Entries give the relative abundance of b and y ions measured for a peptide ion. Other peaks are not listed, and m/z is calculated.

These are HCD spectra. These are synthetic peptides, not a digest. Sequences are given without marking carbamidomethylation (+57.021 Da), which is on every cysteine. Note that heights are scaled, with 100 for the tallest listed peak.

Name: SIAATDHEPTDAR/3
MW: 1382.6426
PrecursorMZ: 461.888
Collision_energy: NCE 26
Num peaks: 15
175.12 2 y1
201.12 26 b2
246.16 47 y2
272.16 4 b3
413.20 5 y7++
461.72 1 b9++
462.23 2 y4
470.71 2 y8++
521.23 5 y9++
556.75 13 y10++
559.28 13 y5
592.27 100 y11++
688.33 4 y6
825.38 1 y7
940.41 2 y8

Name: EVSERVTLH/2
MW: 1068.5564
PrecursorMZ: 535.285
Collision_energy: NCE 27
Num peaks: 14
156.08 100 y1
229.12 7 b2
269.16 10 y2
370.21 4 y3
421.23 8 y7++
469.28 1 y4
470.76 13 y8++
601.29 3 b5
625.38 3 y5
700.36 4 b6
754.42 3 y6
801.41 12 b7
841.45 36 y7
914.49 65 b8

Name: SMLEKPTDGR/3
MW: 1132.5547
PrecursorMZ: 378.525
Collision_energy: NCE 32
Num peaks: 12
175.12 6 y1
219.08 7 b2
232.14 59 y2
273.14 8 y5++
337.19 15 y6++
347.17 13 y3
401.71 2 y7++
448.22 8 y4
523.77 2 y9++
545.27 100 y5
673.36 14 y6
802.41 7 y7

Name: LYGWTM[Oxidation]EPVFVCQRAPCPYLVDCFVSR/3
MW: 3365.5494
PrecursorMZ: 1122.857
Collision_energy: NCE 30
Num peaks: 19
175.12 5 y1
277.15 24 b2
334.18 29 b3
520.26 5 b4
668.32 43 y5
783.35 7 y6
870.42 12 y14++
897.38 5 b7
995.50 5 y8
1014.47 33 y16++
1064.00 17 y17++
1137.53 21 y18++
1158.56 5 y9
1235.60 100 y20++
1255.61 12 y10
1300.12 24 y21++
1373.63 14 y22++
1424.16 17 y23++
1512.70 5 y12

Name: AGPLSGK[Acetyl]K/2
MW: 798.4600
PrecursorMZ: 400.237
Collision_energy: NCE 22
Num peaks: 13
129.07 2 b2
147.11 3 y1
226.12 7 b3
317.22 1 y2
336.21 100 y6++
339.20 3 b4
364.72 15 y7++
374.24 10 y3
426.23 3 b5
461.27 27 y4
574.36 9 y5
671.41 5 y6
728.43 3 y7

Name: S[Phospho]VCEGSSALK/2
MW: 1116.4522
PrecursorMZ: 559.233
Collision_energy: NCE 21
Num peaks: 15
147.11 13 y1
260.20 5 y2
267.07 10 b2
331.23 3 y3
418.27 6 y4
426.20 100 y8++
427.10 9 b3
475.73 5 y9++
505.30 8 y5
556.15 2 b4
562.32 50 y6
691.36 58 y7
700.20 1 b6
851.39 96 y8
950.46 4 y9

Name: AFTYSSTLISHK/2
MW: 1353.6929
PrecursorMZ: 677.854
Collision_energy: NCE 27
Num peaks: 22
147.11 6 y1
219.11 63 b2
284.17 11 y2
320.16 50 b3
371.20 40 y3
436.75 5 y8++
483.22 3 b4
484.29 19 y4
518.28 19 y9++
568.80 100 y10++
570.26 5 b5
597.37 12 y5
642.34 24 y11++
698.42 17 y6
758.34 1 b7
785.45 40 y7
871.42 3 b8
872.48 95 y8
984.50 2 b9
1035.55 60 y9
1136.59 62 y10
1208.59 2 b11

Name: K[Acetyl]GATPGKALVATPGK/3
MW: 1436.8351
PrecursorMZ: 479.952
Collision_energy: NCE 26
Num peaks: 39
147.11 11 y1
204.13 7 y2
228.13 26 b2
286.67 5 y6++
299.17 39 b3
301.19 100 y3
341.70 11 b7++
343.22 3 y7++
377.22 68 b8++
378.73 3 y8++
400.22 50 b4
402.23 26 y4
433.76 31 b9++
442.78 7 y9++
471.29 5 y10++
473.27 59 y5
483.29 11 b10++
497.27 3 b5
518.81 7 b11++
519.82 89 y11++
554.29 23 b6
569.33 7 b12++
570.34 37 y12++
572.34 92 y6
605.86 28 y13++
617.86 1 b13++
634.37 88 y14++
646.37 2 b14++
682.39 11 b7
685.42 47 y7
753.43 20 b8
756.46 44 y8
866.51 14 b9
884.56 1 y9
941.58 3 y10
965.58 2 b10
1036.61 2 b11
1038.63 5 y11
1137.66 2 b12

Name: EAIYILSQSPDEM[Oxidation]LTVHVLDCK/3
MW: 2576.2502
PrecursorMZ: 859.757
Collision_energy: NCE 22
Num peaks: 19
201.09 18 b2
307.14 12 y2
314.17 20 b3
477.23 25 b4
535.25 1 y4
590.32 21 b5
703.40 14 b6
771.38 4 y6
786.87 29 y13++
790.43 4 b7
830.39 46 y14++
894.42 21 y15++
918.49 4 b8
937.93 88 y16++
994.48 100 y17++
1005.53 3 b9
1051.02 38 y18++
1132.55 40 y19++
1189.09 5 y20++

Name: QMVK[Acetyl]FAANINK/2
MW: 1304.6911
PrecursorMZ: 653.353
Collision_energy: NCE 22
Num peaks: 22
147.11 16 y1
260.11 22 b2
261.16 29 y2
359.17 33 b3
374.24 10 y3
474.27 29 y8++
488.28 22 y4
523.80 37 y9++
529.28 8 b4
559.32 40 y5
589.32 9 y10++
630.36 70 y6
676.35 6 b5
747.39 3 b6
777.43 100 y7
818.42 5 b7
932.47 2 b8
947.53 46 y8
1045.55 6 b9
1046.60 37 y9
1159.59 3 b10
1177.64 3 y10